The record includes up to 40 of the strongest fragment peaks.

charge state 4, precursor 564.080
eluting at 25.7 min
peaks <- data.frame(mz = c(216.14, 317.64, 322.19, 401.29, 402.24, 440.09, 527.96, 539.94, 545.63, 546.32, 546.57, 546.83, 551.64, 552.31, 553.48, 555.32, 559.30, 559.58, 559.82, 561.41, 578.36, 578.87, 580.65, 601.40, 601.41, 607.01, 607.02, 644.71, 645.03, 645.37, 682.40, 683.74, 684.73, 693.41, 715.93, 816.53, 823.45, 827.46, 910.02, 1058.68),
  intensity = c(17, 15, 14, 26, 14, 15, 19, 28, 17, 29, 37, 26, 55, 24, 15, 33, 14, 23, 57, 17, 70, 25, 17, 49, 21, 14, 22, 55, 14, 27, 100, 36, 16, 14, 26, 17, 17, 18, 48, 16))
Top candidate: AHLIEKMFQPKNSKSLLLR (very strong, 99%)
Bonds covered: 11 of 18; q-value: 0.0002; Protein: Methylmalonyl-CoA mutase, mitochondrial (Mmut, P16332); Species: Mus musculus
What each peak is: 322.19 b3, 401.29 y3, 546.32 y18⁴⁺, 546.57 y18⁴⁺ M+1, 551.64 b14³⁺, 559.58 parent-H2O⁴⁺, 559.82 parent-NH3⁴⁺, 578.36 y10²⁺, 580.65 b15³⁺, 601.40 y5, 607.01 y15³⁺, 644.71 y16³⁺, 682.40 y17³⁺, 715.93 y12²⁺, 816.53 y7, 823.45 b7, 910.02 y15²⁺, 1058.68 y9

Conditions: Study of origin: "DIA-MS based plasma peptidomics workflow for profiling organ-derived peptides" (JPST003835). The material is from Mus musculus. Recorded for this sample: material: liver; extract: endogenous peptide extract. No protease was used to prepare these peptides. The mass spectrometer was timsTOF HT.